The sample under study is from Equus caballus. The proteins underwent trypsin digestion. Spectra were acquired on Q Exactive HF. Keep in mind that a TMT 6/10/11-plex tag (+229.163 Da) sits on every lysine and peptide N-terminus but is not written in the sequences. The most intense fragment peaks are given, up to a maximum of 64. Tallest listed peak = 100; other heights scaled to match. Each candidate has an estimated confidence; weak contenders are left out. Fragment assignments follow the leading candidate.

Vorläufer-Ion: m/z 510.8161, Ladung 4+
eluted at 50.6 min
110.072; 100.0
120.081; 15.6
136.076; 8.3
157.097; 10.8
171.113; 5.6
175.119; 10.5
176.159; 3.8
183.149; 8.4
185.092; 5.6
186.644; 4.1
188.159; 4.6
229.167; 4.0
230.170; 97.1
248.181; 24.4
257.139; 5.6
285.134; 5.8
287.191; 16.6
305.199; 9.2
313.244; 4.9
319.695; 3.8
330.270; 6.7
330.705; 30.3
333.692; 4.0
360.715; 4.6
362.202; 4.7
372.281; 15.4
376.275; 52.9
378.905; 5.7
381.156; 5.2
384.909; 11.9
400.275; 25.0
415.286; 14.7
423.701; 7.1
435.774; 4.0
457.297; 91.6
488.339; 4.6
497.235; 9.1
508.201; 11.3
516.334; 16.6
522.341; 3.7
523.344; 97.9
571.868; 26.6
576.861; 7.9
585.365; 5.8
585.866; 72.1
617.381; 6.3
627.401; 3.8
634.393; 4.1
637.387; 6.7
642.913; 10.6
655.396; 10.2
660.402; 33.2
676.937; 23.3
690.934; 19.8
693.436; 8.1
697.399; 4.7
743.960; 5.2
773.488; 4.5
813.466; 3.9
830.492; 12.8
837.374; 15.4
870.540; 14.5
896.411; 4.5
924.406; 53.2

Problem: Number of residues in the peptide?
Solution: Its length is 13 residues.

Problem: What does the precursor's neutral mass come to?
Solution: (m/z − 1.00728) × 4 = 2039.235 Da.

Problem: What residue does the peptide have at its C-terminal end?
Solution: It is lysine (K).

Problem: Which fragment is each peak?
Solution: 376.28 -> y1, 523.34 -> y2, 660.40 -> y3, 330.71 -> y3^2, 773.49 -> y4, 870.54 -> y5, 435.77 -> y5^2, 642.91 -> y7^2, 693.44 -> y8^2, 743.96 -> y9^2, 585.37 -> y12^3, 287.19 -> b1, 400.28 -> b2, 457.30 -> b3, 655.40 -> b5, 813.47 -> b7, 585.87 -> b8^2, 634.39 -> b9^2, 690.93 -> b10^2, 637.39 -> b5-H2O, 576.86 -> b8-H2O^2, 372.28 -> a2, 627.40 -> a5, 171.11 -> internal IG, 257.14 -> internal HF-CO, 285.13 -> internal HF, 415.29 -> internal GK, 516.33 -> internal TGK, 617.38 -> internal TTGK, 110.07 -> immonium H, 120.08 -> immonium F, 230.17 -> tag ion

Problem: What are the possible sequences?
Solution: GIGPTTGKPLHFK
Conf.: near certain
Also possible: none

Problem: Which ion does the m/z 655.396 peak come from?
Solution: At m/z 655.396 the ion is b5, which denotes the first 5 residues (GIGPT), charge 1+.

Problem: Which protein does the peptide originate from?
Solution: Peptidyl-prolyl cis-trans isomerase D (PPID, F7DFM9), residues 57 to 69.